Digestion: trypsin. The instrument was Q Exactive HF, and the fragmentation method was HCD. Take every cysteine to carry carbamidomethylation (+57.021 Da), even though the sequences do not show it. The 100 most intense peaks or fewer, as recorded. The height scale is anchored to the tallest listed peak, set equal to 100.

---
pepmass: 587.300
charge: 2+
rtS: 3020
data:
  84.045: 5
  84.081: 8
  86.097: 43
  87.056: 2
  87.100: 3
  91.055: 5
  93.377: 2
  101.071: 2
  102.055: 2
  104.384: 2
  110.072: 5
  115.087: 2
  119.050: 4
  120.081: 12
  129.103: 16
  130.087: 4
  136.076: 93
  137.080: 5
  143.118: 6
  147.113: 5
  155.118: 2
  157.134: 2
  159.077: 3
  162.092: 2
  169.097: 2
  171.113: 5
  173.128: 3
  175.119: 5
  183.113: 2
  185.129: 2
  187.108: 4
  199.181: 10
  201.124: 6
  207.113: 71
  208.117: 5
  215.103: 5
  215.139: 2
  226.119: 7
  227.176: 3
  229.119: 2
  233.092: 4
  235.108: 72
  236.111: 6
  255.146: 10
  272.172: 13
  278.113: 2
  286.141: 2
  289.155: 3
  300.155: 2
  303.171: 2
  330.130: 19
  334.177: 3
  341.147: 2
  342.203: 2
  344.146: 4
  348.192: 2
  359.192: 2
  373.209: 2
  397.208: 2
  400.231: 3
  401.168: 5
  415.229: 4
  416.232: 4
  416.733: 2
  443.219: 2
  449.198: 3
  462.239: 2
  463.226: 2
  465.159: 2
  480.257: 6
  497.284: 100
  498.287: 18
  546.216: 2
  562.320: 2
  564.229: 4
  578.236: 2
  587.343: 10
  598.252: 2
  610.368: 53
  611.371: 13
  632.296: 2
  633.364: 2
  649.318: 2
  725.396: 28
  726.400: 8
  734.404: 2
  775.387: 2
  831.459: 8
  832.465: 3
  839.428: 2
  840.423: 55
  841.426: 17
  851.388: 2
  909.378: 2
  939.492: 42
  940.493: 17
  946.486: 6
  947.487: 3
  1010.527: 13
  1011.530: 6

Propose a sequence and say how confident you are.
YAVDDIPQPR
Confidence in the match: confident, 99%

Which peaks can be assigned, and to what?
175.119 y1 +R
272.172 y2 +P
400.231 y3 +Q
497.284 y4 +P
610.368 y5 +I
725.396 y6 +D
840.423 y7 +D
939.492 y8 +V
1010.527 y9 +A
235.108 b2 +YA
334.177 b3 +V
564.229 b5 +DD
255.146 y2-NH3
480.257 y4-NH3
546.216 b5-H2O
207.113 a2
143.118 int(AV-CO)
171.113 int(AV)
187.108 int(VD-CO)
201.124 int(DI-CO)
215.103 int(VD)
226.119 int(PQ)
229.119 int(DI)
286.141 int(AVD)
330.130 int(VDD)
344.146 int(DDI)
401.168 int(AVDD)
84.045 imm(Q-NH3)
86.097 imm(L/I)
101.071 imm(Q)
136.076 imm(Y)
87.100 imm(L/I) 13C
137.080 imm(Y) 13C
208.117 a2 13C
236.111 b2 13C
498.287 y4 13C
611.371 y5 13C
726.400 y6 13C
841.426 y7 13C
940.493 y8 13C
1011.530 y9 13C
Probably mixed in: ILDPTALQSSK (2+), giving y1 147.113, b2 227.176, b3 342.203, y5 562.320, y7 734.404, y8 831.459, y9 946.486